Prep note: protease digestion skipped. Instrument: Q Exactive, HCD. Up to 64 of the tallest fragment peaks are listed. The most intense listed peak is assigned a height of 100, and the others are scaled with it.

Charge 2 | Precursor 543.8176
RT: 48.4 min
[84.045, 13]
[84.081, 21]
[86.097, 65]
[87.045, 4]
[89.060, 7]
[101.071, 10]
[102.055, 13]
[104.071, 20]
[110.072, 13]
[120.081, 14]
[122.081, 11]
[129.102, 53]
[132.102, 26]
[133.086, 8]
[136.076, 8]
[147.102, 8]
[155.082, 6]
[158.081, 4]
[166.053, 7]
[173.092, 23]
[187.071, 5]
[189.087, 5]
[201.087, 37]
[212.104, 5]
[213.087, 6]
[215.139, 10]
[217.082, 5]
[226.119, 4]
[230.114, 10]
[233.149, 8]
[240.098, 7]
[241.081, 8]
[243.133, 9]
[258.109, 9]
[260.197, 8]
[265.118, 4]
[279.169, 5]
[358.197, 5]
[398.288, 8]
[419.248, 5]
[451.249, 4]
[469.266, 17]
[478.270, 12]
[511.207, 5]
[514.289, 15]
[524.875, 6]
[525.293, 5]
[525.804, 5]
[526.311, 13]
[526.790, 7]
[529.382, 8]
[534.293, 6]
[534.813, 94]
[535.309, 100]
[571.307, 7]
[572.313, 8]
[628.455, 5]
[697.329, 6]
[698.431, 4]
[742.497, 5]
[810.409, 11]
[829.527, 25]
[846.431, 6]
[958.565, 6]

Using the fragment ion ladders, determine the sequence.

Neutral mass 1085.621 Da (precursor m/z 543.8176, 2+).

The y ladder begins at 19.018 (water plus a proton) and is read from the C-terminus:
y1 132.102: +113.084 = L/I
y2 260.197: +128.095 = K
y4 529.382: +269.185 = a gap that could be L/I + R
y5 628.455: +99.073 = V
y6 742.497: +114.042 = N
y7 829.527: +87.030 = S
y8 958.565: +129.038 = E
What remains between the final y ion and the whole peptide (MH+)? 128.06 = Q

These singly charged ions give only part of the sequence: QESNV[269.185 Da]KL. I and L are not distinguished.

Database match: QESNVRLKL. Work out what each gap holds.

269.185 = RL (calculated 269.185)
Its calculated mass is 1085.619 Da, and the precursor gives 1085.621.

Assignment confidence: almost certain
Annotated peaks: 84.045 immonium E-H2O; 84.081 immonium K-NH3; 86.097 immonium L/I; 101.071 a1; 102.055 immonium E; 132.102 y1; 189.087 int ES-CO; 217.082 int ES; 230.114 a2; 240.098 b2-H2O; 241.081 b2-NH3; 258.109 b2; 260.197 y2; 398.288 int RLK; 469.266 b8-H2O 2+; 478.270 b8 2+; 529.382 y4; 534.813 precursor-H2O 2+; 535.309 precursor-NH3 2+; 628.455 y5; 697.329 b6-NH3; 742.497 y6; 810.409 b7-NH3; 829.527 y7; 958.565 y8